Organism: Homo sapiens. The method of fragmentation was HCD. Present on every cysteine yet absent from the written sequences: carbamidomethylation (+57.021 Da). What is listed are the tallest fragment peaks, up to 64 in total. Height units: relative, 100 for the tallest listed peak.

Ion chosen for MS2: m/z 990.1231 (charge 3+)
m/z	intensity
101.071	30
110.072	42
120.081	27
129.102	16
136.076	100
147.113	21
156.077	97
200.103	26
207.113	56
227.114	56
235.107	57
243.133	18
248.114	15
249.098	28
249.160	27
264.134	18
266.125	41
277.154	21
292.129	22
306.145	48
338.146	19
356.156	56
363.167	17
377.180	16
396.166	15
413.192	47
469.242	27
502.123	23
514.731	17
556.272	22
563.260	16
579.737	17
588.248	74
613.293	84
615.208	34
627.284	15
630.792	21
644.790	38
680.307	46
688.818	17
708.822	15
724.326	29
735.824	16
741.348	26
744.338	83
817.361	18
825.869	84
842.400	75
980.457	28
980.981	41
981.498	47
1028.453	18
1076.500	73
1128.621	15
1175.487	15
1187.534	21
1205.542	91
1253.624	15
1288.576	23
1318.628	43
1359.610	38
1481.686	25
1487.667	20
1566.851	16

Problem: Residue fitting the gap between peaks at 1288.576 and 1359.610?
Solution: The gap amounts to 71.034; the matching residue is alanine (A) at residue mass 71.037.

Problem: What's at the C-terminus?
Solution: Histidine, symbol H.

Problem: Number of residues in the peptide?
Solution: 27 residues in total.

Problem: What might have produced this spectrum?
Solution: AYAANSHQGQM(+15.99)LAQYIESFTQGSIEAH [high, 99%]

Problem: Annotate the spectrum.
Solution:
101.071 immonium Q
110.072 immonium H
120.081 immonium F
136.076 immonium Y
156.077 y1
200.103 internal-AQ
207.113 a2
227.114 y2
235.107 b2
243.133 internal-IE
249.160 internal-YI-CO
264.134 internal-QY-CO
266.125 internal-HQ
277.154 internal-YI
292.129 internal-QY
306.145 b3
338.146 y3-H2O
356.156 y3
363.167 internal-AQY
377.180 b4
469.242 y4
514.731 b10^2
556.272 y5
579.737 b11-NH3^2
588.248 b11^2
613.293 y6
644.790 b12^2
680.307 b13^2
724.326 y7-NH3
735.824 b14-NH3^2
741.348 y7
744.338 b14^2
817.361 b15-NH3^2
825.869 b15^2
842.400 y8
1028.453 b10
1076.500 y10
1175.487 b11
1187.534 y11-H2O
1205.542 y11
1288.576 b12
1318.628 y12
1359.610 b13
1481.686 y13
1487.667 b14